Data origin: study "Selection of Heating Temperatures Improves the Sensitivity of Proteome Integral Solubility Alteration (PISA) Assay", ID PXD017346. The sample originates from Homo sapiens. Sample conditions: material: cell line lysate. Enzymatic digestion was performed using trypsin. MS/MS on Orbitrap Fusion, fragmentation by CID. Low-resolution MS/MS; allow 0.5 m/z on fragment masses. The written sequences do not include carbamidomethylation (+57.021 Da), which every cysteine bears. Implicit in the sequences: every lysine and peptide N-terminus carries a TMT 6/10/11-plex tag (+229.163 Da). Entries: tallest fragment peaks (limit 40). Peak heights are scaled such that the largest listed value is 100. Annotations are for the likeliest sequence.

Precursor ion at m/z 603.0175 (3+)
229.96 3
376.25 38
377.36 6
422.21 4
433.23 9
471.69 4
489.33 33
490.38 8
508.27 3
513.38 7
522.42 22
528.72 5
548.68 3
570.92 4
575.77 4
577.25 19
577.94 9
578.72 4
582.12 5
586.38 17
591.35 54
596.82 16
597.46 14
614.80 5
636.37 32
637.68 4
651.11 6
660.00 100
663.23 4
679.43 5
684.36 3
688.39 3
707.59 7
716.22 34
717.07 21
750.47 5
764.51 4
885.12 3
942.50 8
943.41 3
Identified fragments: 376.25: y1, 377.36: y1 isotope, 433.23: y5²⁺, 471.69: b6²⁺, 489.33: y2, 490.38: y2 isotope, 513.38: b7-H2O²⁺, 522.42: b7²⁺, 577.25: b8-H2O²⁺, 586.38: b8²⁺, 636.37: y3, 660.00: b9²⁺, 716.22: b10²⁺, 764.51: y4, 942.50: b6, 943.41: b6 isotope
Candidate: VLNEEQTQFLK
Assignment confidence: confident, 99%
PTMs: only the fixed ones
Share of listed intensity explained: 64%
Species: Homo sapiens
Cleavage: one end was not made by the enzyme
Residues the ladder does not order: V1-Q6